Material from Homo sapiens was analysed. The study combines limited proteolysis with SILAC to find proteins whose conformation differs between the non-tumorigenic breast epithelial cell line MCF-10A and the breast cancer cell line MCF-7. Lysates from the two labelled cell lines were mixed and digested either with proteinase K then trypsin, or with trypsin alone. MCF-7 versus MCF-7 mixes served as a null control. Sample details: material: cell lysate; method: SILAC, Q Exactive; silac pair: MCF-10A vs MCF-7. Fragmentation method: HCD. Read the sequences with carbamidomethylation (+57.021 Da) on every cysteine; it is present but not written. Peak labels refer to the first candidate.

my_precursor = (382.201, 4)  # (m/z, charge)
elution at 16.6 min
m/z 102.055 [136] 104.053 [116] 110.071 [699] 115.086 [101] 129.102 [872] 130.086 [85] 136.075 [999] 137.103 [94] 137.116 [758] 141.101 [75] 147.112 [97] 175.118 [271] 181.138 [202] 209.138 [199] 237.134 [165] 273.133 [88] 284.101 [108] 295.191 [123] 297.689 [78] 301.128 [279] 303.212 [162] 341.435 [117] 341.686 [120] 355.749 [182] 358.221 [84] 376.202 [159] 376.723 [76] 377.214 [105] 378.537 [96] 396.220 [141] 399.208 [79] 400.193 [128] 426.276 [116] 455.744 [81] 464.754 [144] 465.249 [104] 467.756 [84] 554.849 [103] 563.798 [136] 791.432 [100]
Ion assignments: 175.118 = y1 +R | 303.212 = y2 +K | 295.191 = y5^2 +ASK | 791.432 = y7 +SD | 396.220 = y7^2 | 563.798 = y10^2 +PTH | 376.202 = y10^3 | 341.435 = y12^4 +HV | 301.128 = b2 +YH | 400.193 = b3 +V | 455.744 = y8-18^2 | 273.133 = a2 | 209.138 = internal-HV-28 | 237.134 = internal-HV | 110.071 = imm(H) | 136.075 = imm(Y) | 341.686 = y12^4+i
Possible identities:
#1 YHVPTHSDASKKR (confidence 0.99)
PTMs: none
Bond coverage: 7 of 12
Taxon: Homo sapiens
Observed mass: 1524.775 Da
Order not fixed by the main ion series: P4-H6, S7-D8, A9-K11